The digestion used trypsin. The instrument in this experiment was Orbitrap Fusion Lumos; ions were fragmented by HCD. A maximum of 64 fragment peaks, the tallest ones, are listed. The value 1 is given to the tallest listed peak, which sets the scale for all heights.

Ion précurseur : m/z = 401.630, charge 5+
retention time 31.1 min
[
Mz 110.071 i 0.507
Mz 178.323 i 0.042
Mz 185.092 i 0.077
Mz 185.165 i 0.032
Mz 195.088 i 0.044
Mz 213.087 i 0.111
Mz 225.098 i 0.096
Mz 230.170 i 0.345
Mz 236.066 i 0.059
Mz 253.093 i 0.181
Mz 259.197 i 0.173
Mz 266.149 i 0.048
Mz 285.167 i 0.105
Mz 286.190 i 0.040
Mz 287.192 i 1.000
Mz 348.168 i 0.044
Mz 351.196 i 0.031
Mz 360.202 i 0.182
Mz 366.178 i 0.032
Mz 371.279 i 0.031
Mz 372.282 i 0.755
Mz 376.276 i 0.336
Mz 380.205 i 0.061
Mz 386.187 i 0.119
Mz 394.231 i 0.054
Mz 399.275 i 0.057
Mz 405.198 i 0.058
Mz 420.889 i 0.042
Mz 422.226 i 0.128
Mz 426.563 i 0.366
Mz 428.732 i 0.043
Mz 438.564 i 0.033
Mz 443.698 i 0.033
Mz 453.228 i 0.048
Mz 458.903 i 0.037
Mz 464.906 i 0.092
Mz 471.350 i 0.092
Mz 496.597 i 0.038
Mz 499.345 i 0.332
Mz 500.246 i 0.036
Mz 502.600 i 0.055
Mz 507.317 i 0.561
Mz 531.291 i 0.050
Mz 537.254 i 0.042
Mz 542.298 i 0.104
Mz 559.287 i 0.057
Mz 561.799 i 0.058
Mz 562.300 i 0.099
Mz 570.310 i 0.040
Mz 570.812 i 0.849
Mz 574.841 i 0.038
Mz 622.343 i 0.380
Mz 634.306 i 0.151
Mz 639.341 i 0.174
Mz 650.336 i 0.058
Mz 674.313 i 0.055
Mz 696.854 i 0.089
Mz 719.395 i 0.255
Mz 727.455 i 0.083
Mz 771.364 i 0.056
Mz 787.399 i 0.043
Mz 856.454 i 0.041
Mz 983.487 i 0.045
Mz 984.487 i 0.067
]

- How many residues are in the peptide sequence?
  14 residues long.

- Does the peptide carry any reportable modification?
  Yes. What should be reported: a TMT 6/10/11-plex tag on the N-terminus and a TMT 6/10/11-plex tag on K14.

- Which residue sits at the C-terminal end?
  It is lysine (K).

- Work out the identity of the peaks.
    376.276 y1
  507.317 y2
  622.343 y3
  719.395 y4
  360.202 y4^2+
  856.454 y5
  428.732 y5^2+
  542.298 y7^2+
  570.812 y8^2+
  639.341 y9^2+
  426.563 y9^3+
  696.854 y10^2+
  464.906 y10^3+
  502.600 y11^3+
  287.192 b1
  499.345 b3
  727.455 b5
  574.841 b9^2+
  351.196 y4-H2O^2+
  562.300 y8-NH3^2+
  259.197 a1
  372.282 a2
  471.350 a3
  185.092 internal PD-CO
  195.088 internal HG
  213.087 internal PD
  225.098 internal DH-CO
  253.093 internal DH
  285.167 internal GAR
  366.178 internal LDH
  422.226 internal HGAR
  110.071 Imm-H
  230.170 cleaved tag

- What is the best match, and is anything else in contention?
  [TMT6plex]-GLVLDHGARHPDMK[TMT6plex]
Certainty: near certain

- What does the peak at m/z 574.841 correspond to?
  The ion at m/z 574.841 is b9^2+, corresponding to the first 9 residues (GLVLDHGAR), charge 2+.